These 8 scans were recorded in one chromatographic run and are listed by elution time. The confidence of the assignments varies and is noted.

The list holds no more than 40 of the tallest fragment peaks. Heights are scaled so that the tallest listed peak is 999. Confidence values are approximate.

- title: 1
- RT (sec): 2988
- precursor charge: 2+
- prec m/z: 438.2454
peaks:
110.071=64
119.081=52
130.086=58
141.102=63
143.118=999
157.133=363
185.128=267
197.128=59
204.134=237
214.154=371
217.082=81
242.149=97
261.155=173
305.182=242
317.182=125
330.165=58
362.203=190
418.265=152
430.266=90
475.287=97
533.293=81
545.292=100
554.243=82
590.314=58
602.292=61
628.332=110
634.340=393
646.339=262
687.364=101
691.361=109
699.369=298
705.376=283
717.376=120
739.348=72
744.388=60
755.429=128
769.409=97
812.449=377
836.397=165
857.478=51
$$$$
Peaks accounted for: y4 at 418.265; y5 +D at 533.293; y6 +T at 634.340; b2 +IQ at 242.149; b7 at 744.388; y2-H2O at 185.128; a2 at 214.154
Candidate: IQTDSKAL
Estimated confidence: 80%
Also possible: another sequence or form, probability 20%

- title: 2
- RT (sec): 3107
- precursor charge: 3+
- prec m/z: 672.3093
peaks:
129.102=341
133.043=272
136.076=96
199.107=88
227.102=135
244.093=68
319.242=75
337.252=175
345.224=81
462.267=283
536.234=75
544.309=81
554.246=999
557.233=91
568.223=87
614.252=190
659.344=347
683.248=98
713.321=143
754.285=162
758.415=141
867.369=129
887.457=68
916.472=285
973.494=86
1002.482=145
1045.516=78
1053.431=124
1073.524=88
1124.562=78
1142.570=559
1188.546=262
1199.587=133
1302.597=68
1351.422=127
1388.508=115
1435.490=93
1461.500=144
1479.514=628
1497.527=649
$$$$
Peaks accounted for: y5 at 544.309; y6 +D at 659.344; y9 +GSI at 916.472; y10 +E at 1045.516; y11 +P at 1142.570; y12 +C[+57.0215] at 1302.597; b4 at 557.233; b5 +G at 614.252; b6 +V at 713.321; y1-H2O at 129.102; y11-H2O at 1124.562; Imm-C(cam) at 133.043
Candidate: [+57.0215]-NQQEGVC[+57.0215]PEGSIDNSPVK
Estimated confidence: 35%
Also possible: another sequence or form, probability 65%

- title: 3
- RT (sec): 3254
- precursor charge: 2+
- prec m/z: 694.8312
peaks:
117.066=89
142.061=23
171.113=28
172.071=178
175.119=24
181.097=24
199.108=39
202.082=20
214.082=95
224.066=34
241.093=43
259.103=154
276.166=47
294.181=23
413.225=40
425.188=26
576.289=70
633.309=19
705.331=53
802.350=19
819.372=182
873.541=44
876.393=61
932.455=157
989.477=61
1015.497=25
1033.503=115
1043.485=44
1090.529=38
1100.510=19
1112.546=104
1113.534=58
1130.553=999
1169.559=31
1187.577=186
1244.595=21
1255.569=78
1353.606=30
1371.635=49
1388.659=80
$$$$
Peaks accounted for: none made
Candidate: no confident match

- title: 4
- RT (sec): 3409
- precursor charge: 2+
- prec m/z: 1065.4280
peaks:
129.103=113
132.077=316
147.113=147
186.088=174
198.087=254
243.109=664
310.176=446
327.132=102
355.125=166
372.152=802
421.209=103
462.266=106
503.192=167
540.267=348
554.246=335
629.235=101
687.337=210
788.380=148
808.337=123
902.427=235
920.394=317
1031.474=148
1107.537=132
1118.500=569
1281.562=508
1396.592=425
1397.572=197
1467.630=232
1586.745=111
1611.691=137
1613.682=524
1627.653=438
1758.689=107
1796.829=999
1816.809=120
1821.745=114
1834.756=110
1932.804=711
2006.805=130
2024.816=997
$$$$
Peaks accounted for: y1 +K at 147.113; y2 +Y at 310.176; y4 +TE at 540.267; y5 +F at 687.337; y6 +T at 788.380; y7 +N at 902.427; y8 +E at 1031.474; y9 +S at 1118.500; y10 +Y at 1281.562; y11 +D at 1396.592; y12 +A at 1467.630; y13 +C[+57.0215] at 1627.653; y14 +M at 1758.689; b2 +[+57.0215]-GQ at 243.109; b3 +E at 372.152; b4 +M at 503.192; y1-H2O at 129.103; y3-H2O at 421.209; b3-NH3 at 355.125
Candidate: [+57.0215]-GQEMC[+57.0215]ADYSENTFTEYK
Estimated confidence: 60%
Also possible: another sequence or form, probability 40%

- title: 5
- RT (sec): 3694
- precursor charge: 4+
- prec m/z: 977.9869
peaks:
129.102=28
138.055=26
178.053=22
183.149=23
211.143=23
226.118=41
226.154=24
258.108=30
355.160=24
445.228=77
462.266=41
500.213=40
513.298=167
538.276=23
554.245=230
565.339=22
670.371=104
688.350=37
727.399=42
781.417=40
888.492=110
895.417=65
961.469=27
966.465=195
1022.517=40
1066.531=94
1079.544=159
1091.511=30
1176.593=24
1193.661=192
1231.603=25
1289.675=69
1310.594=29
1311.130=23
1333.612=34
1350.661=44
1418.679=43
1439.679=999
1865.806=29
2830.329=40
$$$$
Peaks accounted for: y4 at 445.228; y6 +PK at 670.371; y23 2+ at 1310.594; y25 +PL at 2830.329; b8 at 895.417; b9 +A at 966.465; b10 +L at 1079.544; b11 +P at 1176.593; b12 +L at 1289.675; y7-NH3 at 781.417; b2-NH3 at 226.118; int PEQ at 355.160
Candidate: [+57.0215]-KGSPDQPQALPLPEQAQEQAQEQAQEQVQPKPLES
Estimated confidence: 25%
Also possible: KGSPD[+57.0215]QPQALPLPEQAQEQAQEQAQEQVQPKPLES, probability 10%; another sequence or form, probability 65%

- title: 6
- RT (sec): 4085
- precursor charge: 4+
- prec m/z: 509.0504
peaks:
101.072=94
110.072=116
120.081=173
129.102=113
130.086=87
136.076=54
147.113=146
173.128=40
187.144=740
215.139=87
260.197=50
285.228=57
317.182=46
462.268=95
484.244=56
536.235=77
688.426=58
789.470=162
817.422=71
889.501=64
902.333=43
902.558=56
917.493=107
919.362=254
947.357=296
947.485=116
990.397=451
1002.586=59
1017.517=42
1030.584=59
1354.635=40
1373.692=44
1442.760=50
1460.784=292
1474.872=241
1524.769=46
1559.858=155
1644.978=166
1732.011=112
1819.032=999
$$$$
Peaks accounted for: y1 +K at 147.113; y2 +I at 260.197; y6 at 688.426; y7 +T at 789.470; y8 +I at 902.558; y12 at 1474.872; y14 +GI at 1644.978; y15 +S at 1732.011; y16 +S at 1819.032; b2 +TI at 215.139; y1-H2O at 129.102; y1-NH3 at 130.086; a2 at 187.144; Imm-H at 110.072
Candidate: TISSGIHLKH[+57.0215]ITSLEVIK
Estimated confidence: 30%
Also possible: TISSGIH[+57.0215]LKHITSLEVIK, probability 25%; TISSGIHLK[+57.0215]HITSLEVIK, probability 15%; another sequence or form, probability 30%

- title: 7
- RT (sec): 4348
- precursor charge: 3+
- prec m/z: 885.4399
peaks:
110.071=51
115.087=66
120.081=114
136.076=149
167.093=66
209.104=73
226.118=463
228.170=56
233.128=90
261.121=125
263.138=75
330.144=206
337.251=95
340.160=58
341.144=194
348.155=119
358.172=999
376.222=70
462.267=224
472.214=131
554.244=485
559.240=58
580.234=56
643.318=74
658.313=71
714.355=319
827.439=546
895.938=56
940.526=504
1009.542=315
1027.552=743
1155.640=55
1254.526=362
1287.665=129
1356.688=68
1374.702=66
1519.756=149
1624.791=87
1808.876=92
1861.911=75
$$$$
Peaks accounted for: y2 +QN at 261.121; y3 +P at 358.172; y4 +N at 472.214; y5 +S at 559.240; y6 +V at 658.313; b5 at 643.318; b6 +A at 714.355; b7 +L at 827.439; b8 +L at 940.526; b9 +S at 1027.552; b11 +PY at 1287.665; b12 +S at 1374.702; b14 +YS at 1624.791; y3-H2O at 340.160; y3-NH3 at 341.144; b9-H2O at 1009.542; b12-H2O at 1356.688; b13-H2O at 1519.756; b16-H2O at 1808.876; a1 at 167.093; int PQ at 226.118; int SPY-H2O at 330.144; int SPY at 348.155; Imm-H at 110.071; Imm-Y at 136.076
Candidate: H[+57.0215]YTIAALLSPYSYSTTAVVSNPQN
Estimated confidence: 55%
Also possible: another sequence or form, probability 45%

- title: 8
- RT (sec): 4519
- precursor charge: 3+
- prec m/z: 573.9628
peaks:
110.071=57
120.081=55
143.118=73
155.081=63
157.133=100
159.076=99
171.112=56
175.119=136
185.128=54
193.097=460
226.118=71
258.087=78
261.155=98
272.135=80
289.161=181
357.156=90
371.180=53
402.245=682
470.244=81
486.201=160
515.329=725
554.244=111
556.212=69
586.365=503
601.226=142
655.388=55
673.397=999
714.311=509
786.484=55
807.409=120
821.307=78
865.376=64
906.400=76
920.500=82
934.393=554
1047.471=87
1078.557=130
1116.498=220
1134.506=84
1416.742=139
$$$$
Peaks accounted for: y1 +R at 175.119; y2 +N at 289.161; y3 +L at 402.245; y4 +I at 515.329; y5 +A at 586.365; y6 +S at 673.397; y7 +L at 786.484; b1 +[+57.0215]-L at 171.112; b7 at 934.393; b8 +L at 1047.471; b9 +S at 1134.506; y2-NH3 at 272.135; y6-H2O at 655.388; b9-H2O at 1116.498; a1 at 143.118; a7 at 906.400; int AI-CO at 157.133; int SA at 159.076; int AI at 185.128; int PC[+57.0215]V at 357.156; int PC[+57.0215]VE at 486.201; int PC[+57.0215]VED at 601.226
Candidate: [+57.0215]-LPC[+57.0215]VEDYLSAILNR
Estimated confidence: 40%
Also possible: LPC[+57.0215]VED[+57.0215]YLSAILNR, probability 20%; LPC[+57.0215]VE[+57.0215]DYLSAILNR, probability 10%; another sequence or form, probability 30%

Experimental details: The sample was prepared from Mus musculus. For digestion, trypsin was used. The mass spectrometer was Q Exactive.